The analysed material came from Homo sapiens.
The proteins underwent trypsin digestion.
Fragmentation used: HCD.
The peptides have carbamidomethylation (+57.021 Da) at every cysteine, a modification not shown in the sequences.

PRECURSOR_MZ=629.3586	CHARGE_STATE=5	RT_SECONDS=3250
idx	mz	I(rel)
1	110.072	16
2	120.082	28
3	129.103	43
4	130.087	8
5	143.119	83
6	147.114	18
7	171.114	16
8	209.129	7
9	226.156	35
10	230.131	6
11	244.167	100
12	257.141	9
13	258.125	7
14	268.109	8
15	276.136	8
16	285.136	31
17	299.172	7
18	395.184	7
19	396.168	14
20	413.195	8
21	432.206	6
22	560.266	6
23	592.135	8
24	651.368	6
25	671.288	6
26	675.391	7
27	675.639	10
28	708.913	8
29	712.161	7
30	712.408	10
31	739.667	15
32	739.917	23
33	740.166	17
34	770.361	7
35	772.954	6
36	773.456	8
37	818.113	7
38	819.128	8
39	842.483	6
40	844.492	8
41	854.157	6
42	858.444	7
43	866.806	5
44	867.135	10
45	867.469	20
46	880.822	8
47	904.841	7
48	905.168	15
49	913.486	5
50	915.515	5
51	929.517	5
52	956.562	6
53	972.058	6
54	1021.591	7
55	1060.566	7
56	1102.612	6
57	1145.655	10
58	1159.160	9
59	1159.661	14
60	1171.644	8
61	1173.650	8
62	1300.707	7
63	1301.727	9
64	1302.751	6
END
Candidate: GLQFHFQVFKTHKKGWGLRTLEFIPK, 90%
Chemical formula: C152H228N40O33
Mass error: +5.5 ppm
Cleavages seen: 9 of 25
Species: Homo sapiens
Neutral mass: 3141.757 Da
Residues whose order the peaks leave open: G1-L2, F4-H5, F6-Q7, V8-K13, G15-F23
Annotated peaks:
m/z 110.07: immonium H
m/z 120.08: immonium F
m/z 129.10: y1-H2O
m/z 130.09: y1-NH3
m/z 143.12: a2
m/z 147.11: y1
m/z 171.11: b2
m/z 226.16: y2-H2O
m/z 244.17: y2
m/z 299.17: b3
m/z 413.20: internal QFH
m/z 432.21: internal FHF
m/z 560.27: internal QFHF
m/z 708.91: y12^2+
m/z 772.95: y13^2+
m/z 773.46: y13^2+ isotope
m/z 854.16: y21^3+
m/z 858.44: b7
m/z 929.52: b23^3+